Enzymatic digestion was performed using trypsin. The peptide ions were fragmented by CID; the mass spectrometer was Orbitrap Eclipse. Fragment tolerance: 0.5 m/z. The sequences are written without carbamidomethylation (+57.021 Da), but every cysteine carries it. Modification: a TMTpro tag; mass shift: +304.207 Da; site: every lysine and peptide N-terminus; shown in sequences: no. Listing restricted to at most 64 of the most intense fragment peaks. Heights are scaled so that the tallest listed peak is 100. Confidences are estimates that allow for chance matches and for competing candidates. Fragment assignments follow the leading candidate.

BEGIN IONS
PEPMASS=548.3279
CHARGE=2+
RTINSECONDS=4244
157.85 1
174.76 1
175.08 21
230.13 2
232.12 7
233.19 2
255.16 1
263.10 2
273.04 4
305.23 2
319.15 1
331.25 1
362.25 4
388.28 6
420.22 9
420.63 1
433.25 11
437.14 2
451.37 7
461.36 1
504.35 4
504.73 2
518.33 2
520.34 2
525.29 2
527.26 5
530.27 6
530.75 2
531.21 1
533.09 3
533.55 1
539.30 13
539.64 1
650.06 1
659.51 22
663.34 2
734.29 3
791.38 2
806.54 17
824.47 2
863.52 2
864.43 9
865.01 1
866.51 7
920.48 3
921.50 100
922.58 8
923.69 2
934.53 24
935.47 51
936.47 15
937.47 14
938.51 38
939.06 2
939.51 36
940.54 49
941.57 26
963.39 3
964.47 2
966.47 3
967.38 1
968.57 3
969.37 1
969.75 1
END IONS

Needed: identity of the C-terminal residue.
The residue is arginine (R).

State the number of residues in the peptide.
7 amino acid residues.

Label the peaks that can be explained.
y(1) at 175.08, y(3) at 437.14, y(6) at 734.29, b(1) at 362.25, b(2) at 433.25, b(4) at 659.51, b(5) at 806.54, b(6) at 921.50, y(2)-NH3 at 273.04, y(3)-NH3 at 420.22, a(3) at 518.33, p-H2O++ at 539.30, b(6) iso1 at 922.58

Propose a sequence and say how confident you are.
GALLFDR
Match probability: 0.95

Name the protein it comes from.
Penicillin acylase family protein (J4032_18935, A0ABY3WL16), residues 636 to 642; the same sequence is also encoded elsewhere (other genes: 1).